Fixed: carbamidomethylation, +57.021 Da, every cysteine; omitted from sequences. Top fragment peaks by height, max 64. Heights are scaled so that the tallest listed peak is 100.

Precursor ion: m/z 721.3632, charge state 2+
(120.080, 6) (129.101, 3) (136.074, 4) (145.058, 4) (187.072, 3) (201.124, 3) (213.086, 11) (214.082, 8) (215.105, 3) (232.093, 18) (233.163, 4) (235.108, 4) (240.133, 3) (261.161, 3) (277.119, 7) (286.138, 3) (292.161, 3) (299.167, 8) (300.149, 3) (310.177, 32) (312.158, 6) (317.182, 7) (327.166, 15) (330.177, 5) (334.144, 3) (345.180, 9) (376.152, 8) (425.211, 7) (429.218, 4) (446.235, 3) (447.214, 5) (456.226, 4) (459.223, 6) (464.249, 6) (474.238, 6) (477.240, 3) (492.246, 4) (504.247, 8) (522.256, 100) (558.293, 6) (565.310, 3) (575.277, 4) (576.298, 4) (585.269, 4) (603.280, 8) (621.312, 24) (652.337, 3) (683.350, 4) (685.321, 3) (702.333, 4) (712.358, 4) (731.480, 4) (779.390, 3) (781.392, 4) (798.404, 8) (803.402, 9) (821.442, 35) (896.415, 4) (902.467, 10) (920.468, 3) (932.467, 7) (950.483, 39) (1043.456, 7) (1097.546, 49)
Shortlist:
  SGSLFEVTVPDYK (confidence 99%)
PTMs: none
Molecular formula: C66H100N14O22
Mass error: -1.3 ppm
Share of listed intensity explained: 73%
Cleavages seen: 6 of 12
Order taken from the database: S1-S3, V7-V9, P10-D11, Y12-K13
Ion assignments:
(120.080, 6)[imm. F] (129.101, 3)[y1-18] (136.074, 4)[imm. Y] (145.058, 4)[unassigned] (187.072, 3)[unassigned] (201.124, 3)[int SL] (213.086, 11)[int PD] (214.082, 8)[b3-18] (215.105, 3)[unassigned] (232.093, 18)[b3] (233.163, 4)[int LF-28] (235.108, 4)[unassigned] (240.133, 3)[unassigned] (261.161, 3)[int LF] (277.119, 7)[int FE] (286.138, 3)[unassigned] (292.161, 3)[unassigned] (299.167, 8)[unassigned] (300.149, 3)[unassigned] (310.177, 32)[y2] (312.158, 6)[int VPD] (317.182, 7)[a4] (327.166, 15)[b4-18] (330.177, 5)[unassigned] (334.144, 3)[unassigned] (345.180, 9)[b4] (376.152, 8)[int PDY] (425.211, 7)[unassigned] (429.218, 4)[unassigned] (446.235, 3)[unassigned] (447.214, 5)[unassigned] (456.226, 4)[unassigned] (459.223, 6)[unassigned] (464.249, 6)[a5] (474.238, 6)[b5-18] (477.240, 3)[unassigned] (492.246, 4)[b5] (504.247, 8)[y4-18] (522.256, 100)[y4] (558.293, 6)[unassigned] (565.310, 3)[unassigned] (575.277, 4)[unassigned] (576.298, 4)[unassigned] (585.269, 4)[unassigned] (603.280, 8)[b6-18] (621.312, 24)[unassigned] (652.337, 3)[unassigned] (683.350, 4)[unassigned] (685.321, 3)[unassigned] (702.333, 4)[unassigned] (712.358, 4)[prec-18^2] (731.480, 4)[unassigned] (779.390, 3)[unassigned] (781.392, 4)[unassigned] (798.404, 8)[unassigned] (803.402, 9)[b8-18] (821.442, 35)[y7] (896.415, 4)[unassigned] (902.467, 10)[b9-18] (920.468, 3)[b9] (932.467, 7)[y8-18] (950.483, 39)[y8] (1043.456, 7)[unassigned] (1097.546, 49)[y9]

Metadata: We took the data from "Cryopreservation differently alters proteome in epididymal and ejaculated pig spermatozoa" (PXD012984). Sample organism: Sus scrofa domesticus. Sample details: material: spermatozoa. Protein digestion was performed with trypsin. The instrument used was TripleTOF 5600.